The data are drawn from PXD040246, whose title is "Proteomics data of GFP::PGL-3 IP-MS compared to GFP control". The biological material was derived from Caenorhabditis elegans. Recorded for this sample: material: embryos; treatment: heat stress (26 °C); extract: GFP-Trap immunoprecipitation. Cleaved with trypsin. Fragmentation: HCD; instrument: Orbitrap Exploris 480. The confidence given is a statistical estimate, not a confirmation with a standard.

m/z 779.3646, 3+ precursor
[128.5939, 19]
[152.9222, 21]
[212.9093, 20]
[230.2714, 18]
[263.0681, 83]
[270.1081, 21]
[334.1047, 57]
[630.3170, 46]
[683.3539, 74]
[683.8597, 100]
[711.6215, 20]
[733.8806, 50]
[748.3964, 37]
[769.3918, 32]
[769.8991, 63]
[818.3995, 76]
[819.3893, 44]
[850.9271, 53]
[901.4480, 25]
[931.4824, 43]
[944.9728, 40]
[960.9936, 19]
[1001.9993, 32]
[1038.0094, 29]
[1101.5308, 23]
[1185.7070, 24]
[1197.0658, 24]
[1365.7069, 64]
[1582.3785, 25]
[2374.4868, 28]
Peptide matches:
* M[Oxidation]DANSTYATPLSHITSPEQTR (prob. 99%)
Modified residues: oxidation on M1
Formula: C97H154N28O37S
Precursor mass error: -1.3 ppm
Matched intensity: 66%
Bonds covered: 11 of 20
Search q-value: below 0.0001
Species: Caenorhabditis elegans
Interpreted peaks:
[128.5939, 19] = ?
[152.9222, 21] = ?
[212.9093, 20] = ?
[230.2714, 18] = ?
[263.0681, 83] = b(2)
[270.1081, 21] = b(3)-CH4SO
[334.1047, 57] = b(3)
[630.3170, 46] = y(5)
[683.3539, 74] = y(12)(2+)
[683.8597, 100] = y(12)(2+)+i
[711.6215, 20] = ?
[733.8806, 50] = y(13)(2+)
[748.3964, 37] = ?
[769.3918, 32] = y(14)(2+)
[769.8991, 63] = ?
[818.3995, 76] = y(7)
[819.3893, 44] = ?
[850.9271, 53] = y(15)(2+)
[901.4480, 25] = y(16)(2+)
[931.4824, 43] = y(8)
[944.9728, 40] = y(17)(2+)
[960.9936, 19] = ?
[1001.9993, 32] = y(18)(2+)
[1038.0094, 29] = ?
[1101.5308, 23] = ?
[1185.7070, 24] = ?
[1197.0658, 24] = ?
[1365.7069, 64] = y(12)
[1582.3785, 25] = ?
[2374.4868, 28] = ?